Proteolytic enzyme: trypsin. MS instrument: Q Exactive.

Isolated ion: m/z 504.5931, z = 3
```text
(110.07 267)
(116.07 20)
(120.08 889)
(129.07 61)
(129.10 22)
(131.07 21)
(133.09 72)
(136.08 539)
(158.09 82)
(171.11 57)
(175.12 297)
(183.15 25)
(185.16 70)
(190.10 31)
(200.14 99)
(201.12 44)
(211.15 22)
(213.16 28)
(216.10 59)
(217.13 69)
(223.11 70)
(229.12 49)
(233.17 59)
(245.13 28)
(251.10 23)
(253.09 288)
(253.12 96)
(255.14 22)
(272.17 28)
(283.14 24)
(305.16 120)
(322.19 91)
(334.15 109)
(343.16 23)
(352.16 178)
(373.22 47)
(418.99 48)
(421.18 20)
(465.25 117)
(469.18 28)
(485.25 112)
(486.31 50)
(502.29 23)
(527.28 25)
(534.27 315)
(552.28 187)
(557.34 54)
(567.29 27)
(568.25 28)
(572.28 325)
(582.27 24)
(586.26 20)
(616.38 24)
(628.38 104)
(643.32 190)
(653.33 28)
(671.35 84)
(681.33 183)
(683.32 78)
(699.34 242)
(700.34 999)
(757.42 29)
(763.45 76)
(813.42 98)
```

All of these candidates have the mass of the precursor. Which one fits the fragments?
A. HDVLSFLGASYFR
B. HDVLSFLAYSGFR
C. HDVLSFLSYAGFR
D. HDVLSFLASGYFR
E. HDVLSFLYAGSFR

Answer: A, HDVLSFLGASYFR. Series b and y, matched ions: 12 for A, 10 for B, 10 for C, 10 for D and 9 for E.

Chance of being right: 0.99
Annotated peaks:
110.07  Imm-H
120.08  Imm-F
129.07  int GA
136.08  Imm-Y
158.09  y1-17
171.11  int LG
175.12  y1
185.16  int VL-28
201.12  int LS
213.16  int VL
216.10  int GAS
223.11  int SY-28
251.10  int SY
253.09  b2
305.16  y2-17
322.19  y2
334.15  b3-18
352.16  b3
465.25  b4
485.25  y3
534.27  b5-18
552.28  b5
572.28  y4
643.32  y5
671.35  a6
681.33  b6-18
699.34  b6
700.34  y6
813.42  y7